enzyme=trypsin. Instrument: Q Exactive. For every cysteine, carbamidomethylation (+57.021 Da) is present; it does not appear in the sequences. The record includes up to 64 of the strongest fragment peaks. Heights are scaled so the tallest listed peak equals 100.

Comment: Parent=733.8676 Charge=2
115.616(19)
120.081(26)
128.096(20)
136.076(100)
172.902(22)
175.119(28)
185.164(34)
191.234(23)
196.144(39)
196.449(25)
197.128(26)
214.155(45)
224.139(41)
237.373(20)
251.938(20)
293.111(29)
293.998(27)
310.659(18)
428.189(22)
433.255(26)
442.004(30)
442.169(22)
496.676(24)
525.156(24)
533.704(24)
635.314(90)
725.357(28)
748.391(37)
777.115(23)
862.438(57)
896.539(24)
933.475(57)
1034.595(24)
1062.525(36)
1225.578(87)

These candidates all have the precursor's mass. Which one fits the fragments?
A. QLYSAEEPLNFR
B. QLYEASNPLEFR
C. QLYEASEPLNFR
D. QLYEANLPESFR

D, QLYEANLPESFR. Matching the b and y ions to the spectrum gives 3 for A, 5 for B, 5 for C and 7 for D.

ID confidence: 99%
Marked peaks: 175.119 [y1+]; 635.314 [y5+]; 748.391 [y6+]; 862.438 [y7+]; 933.475 [y8+]; 1062.525 [y9+]; 1225.578 [y10+]; 224.139 [b2-H2O+]; 214.155 [a2+]; 725.357 [precursor-NH3++]; 293.111 [YE internal]; 120.081 [imm F]; 136.076 [imm Y]